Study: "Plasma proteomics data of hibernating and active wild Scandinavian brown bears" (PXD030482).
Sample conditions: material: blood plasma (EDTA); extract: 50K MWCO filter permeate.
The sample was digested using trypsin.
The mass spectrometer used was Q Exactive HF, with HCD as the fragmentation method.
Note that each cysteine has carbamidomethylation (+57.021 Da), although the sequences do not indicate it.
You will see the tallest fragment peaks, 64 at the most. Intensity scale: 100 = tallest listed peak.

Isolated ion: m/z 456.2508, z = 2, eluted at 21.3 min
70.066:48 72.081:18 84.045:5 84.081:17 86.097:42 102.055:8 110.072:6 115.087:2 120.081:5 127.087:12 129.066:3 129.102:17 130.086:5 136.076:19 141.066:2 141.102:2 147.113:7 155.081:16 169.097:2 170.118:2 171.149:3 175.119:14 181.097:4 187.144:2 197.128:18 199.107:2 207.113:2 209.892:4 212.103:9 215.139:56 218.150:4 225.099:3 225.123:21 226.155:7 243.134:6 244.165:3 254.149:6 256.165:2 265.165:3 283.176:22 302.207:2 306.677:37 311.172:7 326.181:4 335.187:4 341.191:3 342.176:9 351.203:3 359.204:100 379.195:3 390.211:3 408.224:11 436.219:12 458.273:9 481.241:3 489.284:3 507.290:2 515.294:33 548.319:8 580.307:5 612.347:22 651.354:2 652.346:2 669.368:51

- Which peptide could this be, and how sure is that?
  ELGPGVPSR
Reliability: secure
Other candidates: none

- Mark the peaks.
  y1 +R = 175.119 | y3 +PS = 359.204 | y4 +V = 458.273 | y5 +G = 515.294 | y6 +P = 612.347 | y6(2+) = 306.677 | y7 +G = 669.368 | y7(2+) = 335.187 | b2 +EL = 243.134 | y3-18 = 341.191 | y3-17 = 342.176 | y7-18 = 651.354 | y7-17 = 652.346 | y7-18(2+) = 326.181 | b2-18 = 225.123 | b4-18 = 379.195 | b5-18 = 436.219 | a1 = 102.055 | a2 = 215.139 | internal GP-28 = 127.087 | internal GP = 155.081 | internal VP = 197.128 | internal GPG = 212.103 | internal PGV = 254.149 | internal GPGV = 311.172 | internal PGVP = 351.203 | Imm-P = 70.066 | Imm-V = 72.081 | Imm-E-18 = 84.045 | Imm-L/I = 86.097

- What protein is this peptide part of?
  Ig-like domain-containing protein (A0A452RJH2, Ursus americanus), residues 78 to 86 (other genes whose proteins hold it: 3).

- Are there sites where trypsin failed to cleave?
  No, none.